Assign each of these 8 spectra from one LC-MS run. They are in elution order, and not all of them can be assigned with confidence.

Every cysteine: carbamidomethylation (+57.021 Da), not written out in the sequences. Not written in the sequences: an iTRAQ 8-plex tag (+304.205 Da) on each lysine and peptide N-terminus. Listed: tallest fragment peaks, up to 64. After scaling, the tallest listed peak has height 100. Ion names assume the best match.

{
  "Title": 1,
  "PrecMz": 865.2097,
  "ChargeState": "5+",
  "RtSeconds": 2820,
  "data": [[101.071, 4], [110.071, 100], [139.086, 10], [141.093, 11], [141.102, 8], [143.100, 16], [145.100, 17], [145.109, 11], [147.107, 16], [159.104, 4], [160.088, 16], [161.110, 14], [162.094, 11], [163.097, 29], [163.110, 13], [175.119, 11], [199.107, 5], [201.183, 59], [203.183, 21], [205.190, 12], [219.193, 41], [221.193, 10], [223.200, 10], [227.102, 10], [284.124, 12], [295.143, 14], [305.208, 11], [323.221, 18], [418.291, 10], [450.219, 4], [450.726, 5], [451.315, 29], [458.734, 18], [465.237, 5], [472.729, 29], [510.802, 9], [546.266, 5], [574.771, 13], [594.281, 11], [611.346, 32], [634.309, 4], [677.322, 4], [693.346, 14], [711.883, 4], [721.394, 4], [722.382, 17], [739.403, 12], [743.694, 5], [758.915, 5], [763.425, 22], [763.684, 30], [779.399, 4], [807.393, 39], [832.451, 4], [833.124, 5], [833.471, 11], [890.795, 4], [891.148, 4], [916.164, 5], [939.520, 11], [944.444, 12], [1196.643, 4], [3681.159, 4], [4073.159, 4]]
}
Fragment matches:
451.315	y_1+
611.346	y_2+
739.403	y_3+
939.520	y_5+
1196.643	y_8+
711.883	y_10++
465.237	b_1+
594.281	b_2+
693.346	b_3+
807.393	b_4+
944.444	b_5+
472.729	b_5++
546.266	b_6++
574.771	b_7++
721.394	y_3-H2O+
722.382	y_3-NH3+
779.399	a_4+
284.124	GPE internal
101.071	Q immonium
110.071	H immonium
305.208	cleaved tag
Possible identities: {"CEVNHFGFGPEGCKPCDCHPEGSLSLQCK as its M+3 isotope": "high, 90%"}
Organism: Homo sapiens
Neutral mass: 4321.012 Da (M+3 peak)

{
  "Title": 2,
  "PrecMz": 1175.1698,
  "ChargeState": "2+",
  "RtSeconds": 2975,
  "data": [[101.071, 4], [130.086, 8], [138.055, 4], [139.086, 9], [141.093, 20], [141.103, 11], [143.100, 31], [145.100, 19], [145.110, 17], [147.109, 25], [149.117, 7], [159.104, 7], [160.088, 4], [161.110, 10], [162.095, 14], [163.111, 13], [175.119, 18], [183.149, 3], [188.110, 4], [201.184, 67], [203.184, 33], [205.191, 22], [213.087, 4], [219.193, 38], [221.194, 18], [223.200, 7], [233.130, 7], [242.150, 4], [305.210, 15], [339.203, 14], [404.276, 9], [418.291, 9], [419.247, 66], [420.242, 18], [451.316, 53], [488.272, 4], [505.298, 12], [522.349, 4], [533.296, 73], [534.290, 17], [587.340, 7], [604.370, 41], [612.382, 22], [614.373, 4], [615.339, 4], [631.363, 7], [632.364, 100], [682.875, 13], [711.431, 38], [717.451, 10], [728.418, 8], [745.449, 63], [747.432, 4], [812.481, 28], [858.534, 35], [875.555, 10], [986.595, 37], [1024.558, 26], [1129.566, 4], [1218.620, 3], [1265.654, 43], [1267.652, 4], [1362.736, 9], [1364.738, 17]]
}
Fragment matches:
451.316	y_1+
614.373	y_2+
711.431	y_3+
812.481	y_4+
1024.558	y_6+
1362.736	y_9+
533.296	b_2+
632.364	b_3+
745.449	b_4+
858.534	b_5+
986.595	b_6+
615.339	b_3-NH3+
728.418	b_4-NH3+
505.298	a_2+
604.370	a_3+
717.451	a_4+
213.087	PD internal
242.150	LQ internal
339.203	LQP internal
101.071	Q immonium
305.210	cleaved tag
Possible identities: {"NNVILQPLQPDTPYK as its M+1 isotope": "very high, 99%"}
Organism: Homo sapiens
Neutral mass: 2348.325 Da (M+1 peak)

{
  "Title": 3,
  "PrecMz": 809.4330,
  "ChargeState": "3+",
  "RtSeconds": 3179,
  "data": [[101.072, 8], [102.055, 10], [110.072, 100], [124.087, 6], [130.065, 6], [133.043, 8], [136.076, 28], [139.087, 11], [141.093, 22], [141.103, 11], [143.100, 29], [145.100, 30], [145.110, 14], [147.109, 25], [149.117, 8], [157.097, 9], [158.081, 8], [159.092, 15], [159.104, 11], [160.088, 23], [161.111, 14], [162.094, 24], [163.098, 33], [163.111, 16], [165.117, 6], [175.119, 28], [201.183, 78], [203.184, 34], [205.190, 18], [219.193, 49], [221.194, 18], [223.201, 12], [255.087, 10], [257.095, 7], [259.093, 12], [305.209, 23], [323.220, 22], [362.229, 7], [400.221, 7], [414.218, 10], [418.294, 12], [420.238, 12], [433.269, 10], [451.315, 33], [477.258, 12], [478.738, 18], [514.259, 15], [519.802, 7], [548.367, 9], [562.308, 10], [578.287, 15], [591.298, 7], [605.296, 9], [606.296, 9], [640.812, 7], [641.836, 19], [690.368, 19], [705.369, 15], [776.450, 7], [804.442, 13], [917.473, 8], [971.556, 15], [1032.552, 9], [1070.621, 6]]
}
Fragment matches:
175.119	y_1+
971.556	y_8+
1070.621	y_9+
433.269	b_1+
562.308	b_2+
690.368	b_3+
414.218	b_4++
478.738	b_5++
514.259	b_6++
578.287	b_7++
605.296	b_8-NH3++
101.072	Q immonium
102.055	E immonium
110.072	H immonium
305.209	cleaved tag
Possible identities: {"QEQHEAQAQVAELELQLR as its M+2 isotope": "very high, 98%"}
Organism: Homo sapiens
Neutral mass: 2425.277 Da (M+2 peak)

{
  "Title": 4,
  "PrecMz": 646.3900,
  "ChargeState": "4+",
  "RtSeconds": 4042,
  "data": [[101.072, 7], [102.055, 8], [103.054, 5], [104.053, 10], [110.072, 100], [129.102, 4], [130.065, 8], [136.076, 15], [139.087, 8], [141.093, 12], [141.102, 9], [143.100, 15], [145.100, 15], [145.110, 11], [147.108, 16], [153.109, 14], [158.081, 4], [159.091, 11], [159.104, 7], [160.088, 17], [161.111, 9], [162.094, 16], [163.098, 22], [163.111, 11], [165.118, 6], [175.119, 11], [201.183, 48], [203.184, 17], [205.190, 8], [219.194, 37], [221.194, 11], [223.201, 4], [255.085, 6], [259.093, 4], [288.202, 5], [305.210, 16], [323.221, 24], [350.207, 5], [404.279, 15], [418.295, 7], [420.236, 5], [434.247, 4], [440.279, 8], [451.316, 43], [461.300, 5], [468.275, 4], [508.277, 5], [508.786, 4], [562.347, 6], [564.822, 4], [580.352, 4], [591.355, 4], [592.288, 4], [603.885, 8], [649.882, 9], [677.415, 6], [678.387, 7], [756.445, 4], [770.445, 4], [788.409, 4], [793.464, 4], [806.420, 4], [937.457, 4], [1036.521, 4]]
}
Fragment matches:
451.316	y_1+
580.352	y_2+
677.415	y_3+
603.885	y_5++
592.288	b_3+
806.420	b_5+
937.457	b_6+
1036.521	b_7+
562.347	y_2-H2O+
788.409	b_5-H2O+
102.055	E immonium
104.053	M immonium
305.210	cleaved tag
Possible identities: {"GDDITMVLILPKPEK as its M+1 isotope": "high, 90%"}
Organism: Homo sapiens
Neutral mass: 2581.531 Da (M+1 peak)

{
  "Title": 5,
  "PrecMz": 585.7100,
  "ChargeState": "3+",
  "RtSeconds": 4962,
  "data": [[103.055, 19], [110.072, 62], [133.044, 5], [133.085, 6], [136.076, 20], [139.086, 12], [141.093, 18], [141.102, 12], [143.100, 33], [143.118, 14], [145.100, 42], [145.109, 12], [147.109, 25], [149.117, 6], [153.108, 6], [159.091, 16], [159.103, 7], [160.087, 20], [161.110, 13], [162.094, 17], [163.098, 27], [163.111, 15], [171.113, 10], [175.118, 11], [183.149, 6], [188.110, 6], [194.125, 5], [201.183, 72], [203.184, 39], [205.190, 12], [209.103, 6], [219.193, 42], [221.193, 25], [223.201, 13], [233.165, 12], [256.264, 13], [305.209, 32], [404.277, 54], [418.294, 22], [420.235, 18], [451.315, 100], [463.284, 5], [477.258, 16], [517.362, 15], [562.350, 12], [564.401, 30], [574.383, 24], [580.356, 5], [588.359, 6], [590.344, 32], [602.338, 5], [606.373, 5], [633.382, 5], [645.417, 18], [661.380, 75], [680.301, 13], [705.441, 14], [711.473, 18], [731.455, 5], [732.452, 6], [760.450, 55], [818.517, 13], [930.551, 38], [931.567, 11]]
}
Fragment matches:
451.315	y_1+
564.401	y_2+
711.473	y_3+
420.235	b_1+
477.258	b_2+
590.344	b_3+
661.380	b_4+
760.450	b_5+
930.551	b_7+
562.350	a_3+
633.382	a_4+
732.452	a_5+
305.209	cleaved tag
Possible identities: {"DGIAVIGIFLK as its M+1 isotope": "low, 50%", "DGLAVLGIFLK as its M+1 isotope": "low, 50%"}
Neutral mass: 1754.108 Da (M+1 peak)

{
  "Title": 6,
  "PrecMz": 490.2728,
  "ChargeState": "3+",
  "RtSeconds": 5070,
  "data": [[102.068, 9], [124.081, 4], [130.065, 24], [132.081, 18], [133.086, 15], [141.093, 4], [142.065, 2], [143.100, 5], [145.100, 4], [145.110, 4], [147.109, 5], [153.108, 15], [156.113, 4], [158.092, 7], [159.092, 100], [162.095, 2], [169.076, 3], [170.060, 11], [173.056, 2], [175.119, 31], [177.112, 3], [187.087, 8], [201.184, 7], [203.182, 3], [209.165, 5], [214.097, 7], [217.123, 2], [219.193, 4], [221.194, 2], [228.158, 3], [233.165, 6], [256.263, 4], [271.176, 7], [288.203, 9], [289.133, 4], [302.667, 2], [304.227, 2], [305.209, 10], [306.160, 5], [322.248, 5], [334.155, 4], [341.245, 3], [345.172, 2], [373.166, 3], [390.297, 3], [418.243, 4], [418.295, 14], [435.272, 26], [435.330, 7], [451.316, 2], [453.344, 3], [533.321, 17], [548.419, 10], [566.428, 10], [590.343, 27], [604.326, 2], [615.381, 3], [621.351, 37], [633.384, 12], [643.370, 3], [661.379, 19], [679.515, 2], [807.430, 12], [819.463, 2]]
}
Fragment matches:
175.119	y_1+
288.203	y_2+
435.272	y_3+
621.351	y_4+
807.430	y_5+
418.295	b_1+
533.321	b_2+
590.343	b_3+
661.379	b_4+
158.092	y_1-NH3+
271.176	y_2-NH3+
418.243	y_3-NH3+
604.326	y_4-NH3+
302.667	y_4-NH3++
643.370	b_4-H2O+
390.297	a_1+
633.384	a_4+
173.056	DG internal
306.160	WF-CO internal
334.155	WF internal
345.172	WW-CO internal
373.166	WW internal
159.092	W immonium
Possible identities: {"LDGAWWFLR as its M+1 isotope": "very high, 99%"}
Organism: Homo sapiens
Neutral mass: 1467.797 Da (M+1 peak)

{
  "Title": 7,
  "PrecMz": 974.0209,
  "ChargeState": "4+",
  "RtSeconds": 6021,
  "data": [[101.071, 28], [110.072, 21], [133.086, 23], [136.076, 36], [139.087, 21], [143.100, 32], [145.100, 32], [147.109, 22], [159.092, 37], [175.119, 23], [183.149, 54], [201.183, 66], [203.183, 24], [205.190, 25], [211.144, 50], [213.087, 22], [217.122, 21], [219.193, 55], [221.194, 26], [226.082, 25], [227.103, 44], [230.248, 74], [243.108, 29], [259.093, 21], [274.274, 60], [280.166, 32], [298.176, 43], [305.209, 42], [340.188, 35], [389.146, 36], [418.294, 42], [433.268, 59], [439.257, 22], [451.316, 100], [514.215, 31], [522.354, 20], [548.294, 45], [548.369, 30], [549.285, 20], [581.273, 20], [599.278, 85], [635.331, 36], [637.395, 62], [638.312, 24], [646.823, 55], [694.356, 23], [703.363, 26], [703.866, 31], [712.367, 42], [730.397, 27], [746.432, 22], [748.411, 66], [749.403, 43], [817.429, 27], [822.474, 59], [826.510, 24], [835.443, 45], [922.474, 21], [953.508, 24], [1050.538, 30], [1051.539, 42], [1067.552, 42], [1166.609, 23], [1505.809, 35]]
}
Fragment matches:
451.316	y_1+
637.395	y_2+
822.474	y_4+
953.508	y_5+
1067.552	y_6+
1166.609	y_7+
1505.809	y_10+
433.268	b_1+
548.294	b_2+
635.331	b_3+
748.411	b_4+
835.443	b_5+
922.474	b_6+
1050.538	b_7+
1051.539	y_15-H2O++
730.397	b_4-H2O+
817.429	b_5-H2O+
280.166	PLS-H2O internal
298.176	PLS internal
389.146	SWD internal
599.278	PLSWD internal
712.367	PLSWDI internal
101.071	Q immonium
159.092	W immonium
305.209	cleaved tag
Possible identities: {"QDSLSSQNQLGVLPLSWDIPELVNMGQWK as its M+2 isotope": "very high, 99%"}
Organism: Homo sapiens
Neutral mass: 3892.054 Da (M+2 peak)

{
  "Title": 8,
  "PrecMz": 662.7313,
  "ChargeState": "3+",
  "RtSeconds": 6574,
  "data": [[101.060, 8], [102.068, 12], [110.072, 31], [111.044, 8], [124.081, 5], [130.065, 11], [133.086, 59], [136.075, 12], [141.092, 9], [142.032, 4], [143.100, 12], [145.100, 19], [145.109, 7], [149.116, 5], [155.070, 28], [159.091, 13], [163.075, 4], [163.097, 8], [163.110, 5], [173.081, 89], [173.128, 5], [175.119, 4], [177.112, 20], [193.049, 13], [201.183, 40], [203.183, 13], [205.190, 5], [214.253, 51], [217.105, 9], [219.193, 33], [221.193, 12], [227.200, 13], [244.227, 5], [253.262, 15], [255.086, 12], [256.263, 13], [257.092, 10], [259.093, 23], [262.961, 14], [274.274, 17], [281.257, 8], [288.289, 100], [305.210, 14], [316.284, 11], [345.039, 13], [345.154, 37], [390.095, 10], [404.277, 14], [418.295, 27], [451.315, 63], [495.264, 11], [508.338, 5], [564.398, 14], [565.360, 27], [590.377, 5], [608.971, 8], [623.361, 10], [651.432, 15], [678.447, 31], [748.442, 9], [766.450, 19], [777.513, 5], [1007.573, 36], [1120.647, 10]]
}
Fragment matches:
451.315	y_1+
564.398	y_2+
651.432	y_3+
766.450	y_4+
418.295	b_1+
565.360	b_2+
678.447	b_3+
777.513	b_4+
1007.573	b_6+
1120.647	b_7+
748.442	y_4-H2O+
305.210	cleaved tag
Possible identities: {"LFLVDDLVDSLK as its M+1 isotope": "very high, 99%"}
Organism: Homo sapiens
Neutral mass: 1985.172 Da (M+1 peak)

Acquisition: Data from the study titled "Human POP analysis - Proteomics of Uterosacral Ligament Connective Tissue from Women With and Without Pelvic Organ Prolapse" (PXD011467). The sample is from Homo sapiens. The study looks for proteins that differ in uterosacral ligament connective tissue between women with pelvic organ prolapse and control women. Tissue from four prolapse patients and four controls was labelled with iTRAQ, and the labelled samples were pooled and analysed together; candidates were checked by western blot. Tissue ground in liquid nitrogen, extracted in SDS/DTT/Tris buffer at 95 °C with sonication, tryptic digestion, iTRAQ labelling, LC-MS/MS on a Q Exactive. Peptides were generated by digestion with trypsin. Spectra were acquired on Q Exactive.